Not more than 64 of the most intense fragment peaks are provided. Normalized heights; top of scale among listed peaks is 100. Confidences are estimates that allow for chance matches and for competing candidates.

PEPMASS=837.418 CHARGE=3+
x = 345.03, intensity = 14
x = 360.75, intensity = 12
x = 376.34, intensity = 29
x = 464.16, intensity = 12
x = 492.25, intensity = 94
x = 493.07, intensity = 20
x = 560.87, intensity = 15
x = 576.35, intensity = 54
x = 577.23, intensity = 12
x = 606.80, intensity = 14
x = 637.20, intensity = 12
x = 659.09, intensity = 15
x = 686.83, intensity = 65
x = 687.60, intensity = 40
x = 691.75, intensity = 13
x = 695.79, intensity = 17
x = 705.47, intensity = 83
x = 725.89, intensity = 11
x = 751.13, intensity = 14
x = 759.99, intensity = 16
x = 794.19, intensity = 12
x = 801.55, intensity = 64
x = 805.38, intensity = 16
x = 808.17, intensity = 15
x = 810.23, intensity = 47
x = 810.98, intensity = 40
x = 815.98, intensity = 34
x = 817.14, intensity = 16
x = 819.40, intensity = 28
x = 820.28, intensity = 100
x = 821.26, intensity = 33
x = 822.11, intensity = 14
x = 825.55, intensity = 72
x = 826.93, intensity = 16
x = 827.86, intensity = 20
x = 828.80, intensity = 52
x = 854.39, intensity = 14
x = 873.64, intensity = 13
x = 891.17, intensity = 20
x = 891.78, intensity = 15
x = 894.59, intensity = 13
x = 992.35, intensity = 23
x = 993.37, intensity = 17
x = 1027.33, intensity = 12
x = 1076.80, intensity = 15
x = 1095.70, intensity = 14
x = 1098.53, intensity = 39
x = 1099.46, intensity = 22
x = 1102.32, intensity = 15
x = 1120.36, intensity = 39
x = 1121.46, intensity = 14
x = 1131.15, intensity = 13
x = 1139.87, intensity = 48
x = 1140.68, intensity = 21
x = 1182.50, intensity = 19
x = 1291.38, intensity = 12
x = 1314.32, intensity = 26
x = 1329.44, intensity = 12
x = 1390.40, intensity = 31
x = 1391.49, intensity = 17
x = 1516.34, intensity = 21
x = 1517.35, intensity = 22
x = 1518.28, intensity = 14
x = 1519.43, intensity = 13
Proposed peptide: (tmt)-YVPGTSGPSN(deam)TVQTADPFTGAGR (leaning)
Annotated peaks:
464.16 a2
492.25 b2
493.07 b2 13C
560.87 y11++
637.20 b11-H2O++
686.83 b12-H2O++
695.79 b12++
705.47 y7
759.99 b13++
801.55 b14-H2O++ or y16-H2O++
810.23 y16++ or b14++
820.28 y8
821.26 y8 13C
891.17 y9 or b7
894.59 b16-H2O++
992.35 y10
993.37 y10 13C
1095.70 b20-H2O++
1120.36 y11
1121.46 y11 13C
1131.15 b21-H2O++
1139.87 b21++
1291.38 b11
1390.40 b12
1391.49 b12 13C

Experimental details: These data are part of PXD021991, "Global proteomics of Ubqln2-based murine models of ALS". Organisms in this study: Homo sapiens and Mus musculus. Sample conditions: material: hippocampus; tmt channels: Ubqln2 knockout and wild type littermates mixed; method: TMT10-plex SPS-MS3, Orbitrap Fusion; fraction: 3. Enzymatic digestion was performed using trypsin. Fragmentation was carried out by CID. Fragment tolerance: 0.5 m/z.